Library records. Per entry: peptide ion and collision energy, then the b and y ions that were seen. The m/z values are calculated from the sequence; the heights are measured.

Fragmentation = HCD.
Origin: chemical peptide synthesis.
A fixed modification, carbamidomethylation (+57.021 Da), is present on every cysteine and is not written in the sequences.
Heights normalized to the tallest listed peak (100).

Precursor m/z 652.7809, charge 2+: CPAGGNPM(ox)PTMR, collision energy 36
• 175.119 — 77 y_1,
• 258.091 — 15 b_2,
• 329.128 — 100 b_3,
• 374.678 — 17 y_6++,
• 386.149 — 13 b_4,
• 504.260 — 85 y_4,
• 651.295 — 13 y_5,
• 748.348 — 87 y_6,
• 976.434 — 41 y_9,
• 1047.471 — 34 y_10

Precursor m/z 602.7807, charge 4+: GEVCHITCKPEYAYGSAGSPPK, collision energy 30
• 147.113 — 9 y_1,
• 171.113 — 2 y_3++,
• 187.071 — 3 b_2,
• 214.629 — 2 y_4++,
• 244.166 — 15 y_2,
• 278.658 — 4 y_6++,
• 286.140 — 3 b_3,
• 322.174 — 5 y_7++,
• 341.218 — 100 y_3,
• 350.685 — 3 y_8++,
• 399.184 — 1 b_7++,
• 428.250 — 11 y_4,
• 432.217 — 6 y_9++,
• 446.170 — 2 b_4,
• 485.272 — 58 y_5,
• 492.220 — 5 b_12+++,
• 515.899 — 10 b_13+++,
• 556.309 — 37 y_6,
• 570.253 — 3 b_14+++,
• 583.229 — 10 b_5,
• 643.341 — 30 y_7,
• 656.295 — 5 b_11++,
• 662.314 — 6 y_13++,
• 696.313 — 14 b_6,
• 700.362 — 58 y_8,
• 708.328 — 4 y_19+++,
• 726.362 — 2 y_14++,
• 737.826 — 9 b_12++,
• 773.345 — 52 b_13++,
• 797.361 — 9 b_7,
• 806.377 — 3 y_15++,
• 854.877 — 9 b_14++,
• 856.901 — 4 y_16++,
• 863.426 — 15 y_9,
• 883.387 — 9 b_15++,
• 926.903 — 7 b_16++,
• 934.463 — 4 y_10,
• 957.392 — 6 b_8,
• 1085.487 — 3 b_9,
• 1323.622 — 3 y_13

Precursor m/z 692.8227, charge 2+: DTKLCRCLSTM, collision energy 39
• 150.058 — 75 y_1,
• 217.082 — 21 b_2,
• 251.106 — 59 y_2,
• 338.138 — 3 y_3,
• 345.177 — 10 b_3,
• 387.700 — 5 b_6++,
• 451.222 — 4 y_4,
• 458.261 — 25 b_4,
• 467.715 — 10 b_7++,
• 524.257 — 4 b_8++,
• 567.773 — 5 b_9++,
• 584.785 — 10 y_9++,
• 611.253 — 2 y_5,
• 618.292 — 5 b_5,
• 618.297 — 5 b_10++,
• 635.309 — 4 y_10++,
• 767.354 — 21 y_6,
• 774.393 — 10 b_6,
• 927.385 — 84 y_7,
• 934.423 — 7 b_7,
• 1040.469 — 100 y_8,
• 1047.507 — 5 b_8,
• 1134.539 — 6 b_9,
• 1168.563 — 14 y_9

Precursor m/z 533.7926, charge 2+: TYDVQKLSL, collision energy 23
• 132.102 — 10 y_1,
• 219.134 — 25 y_2,
• 265.118 — 42 b_2,
• 332.218 — 1 y_3,
• 380.145 — 26 b_3,
• 424.729 — 1 b_7++,
• 460.313 — 9 y_4,
• 468.245 — 10 b_8++,
• 479.214 — 7 b_4,
• 483.269 — 6 y_8++,
• 588.372 — 21 y_5,
• 607.272 — 5 b_5,
• 687.440 — 18 y_6,
• 735.367 — 4 b_6,
• 802.467 — 100 y_7,
• 848.451 — 23 b_7,
• 935.483 — 14 b_8,
• 965.530 — 4 y_8

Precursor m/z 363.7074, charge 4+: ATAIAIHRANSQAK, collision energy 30
• 147.113 — 40 y_1,
• 173.092 — 24 b_2,
• 218.150 — 15 y_2,
• 342.193 — 3 y_9+++,
• 365.872 — 3 y_10+++,
• 387.714 — 4 y_7++,
• 433.241 — 4 y_4,
• 456.244 — 42 y_8++,
• 512.786 — 33 y_9++,
• 548.305 — 100 y_10++,
• 604.847 — 29 y_11++,
• 618.321 — 3 y_6,
• 640.365 — 5 y_12++,
• 774.422 — 9 y_7,
• 911.481 — 11 y_8

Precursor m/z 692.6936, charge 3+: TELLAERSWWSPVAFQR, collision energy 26
• 175.119 — 4 y_1,
• 231.098 — 70 b_2,
• 303.178 — 1 y_2,
• 344.182 — 40 b_3,
• 359.206 — 46 y_6++,
• 402.722 — 15 y_7++,
• 450.246 — 7 y_3,
• 457.266 — 7 b_4,
• 495.761 — 3 y_8++,
• 521.283 — 21 y_4,
• 528.303 — 1 b_5,
• 543.783 — 4 b_9++,
• 620.352 — 10 y_5,
• 636.822 — 5 b_10++,
• 680.338 — 7 b_11++,
• 710.368 — 7 y_11++,
• 717.404 — 81 y_6,
• 774.889 — 19 y_12++,
• 778.399 — 6 b_13++,
• 804.436 — 45 y_7,
• 810.408 — 75 y_13++,
• 866.950 — 69 y_14++,
• 900.479 — 7 b_8,
• 923.492 — 100 y_15++,
• 951.481 — 1 b_16++,
• 988.013 — 2 y_16++,
• 990.516 — 12 y_8,
• 1086.558 — 21 b_9,
• 1272.637 — 10 b_10,
• 1359.669 — 15 b_11